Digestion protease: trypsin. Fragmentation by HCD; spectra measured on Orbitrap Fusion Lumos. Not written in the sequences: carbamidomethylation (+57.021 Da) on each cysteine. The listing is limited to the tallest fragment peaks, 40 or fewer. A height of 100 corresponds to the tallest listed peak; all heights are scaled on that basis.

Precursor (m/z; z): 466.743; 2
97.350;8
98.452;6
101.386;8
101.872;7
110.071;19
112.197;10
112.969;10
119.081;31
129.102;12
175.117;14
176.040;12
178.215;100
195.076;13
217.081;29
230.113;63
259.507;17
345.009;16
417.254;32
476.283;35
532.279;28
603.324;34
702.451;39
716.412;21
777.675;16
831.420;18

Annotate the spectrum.
m/z 175.12: y1 +R
m/z 417.25: y2 +K[GG]
m/z 532.28: y3 +D
m/z 603.32: y4 +A
m/z 716.41: y5 +L
m/z 831.42: y6 +D
m/z 217.08: b2 +TD

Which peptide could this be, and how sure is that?
1) TDLADK[GG]R (99%)

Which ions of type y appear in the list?
y1, y2, y3, y4, y5 and y6.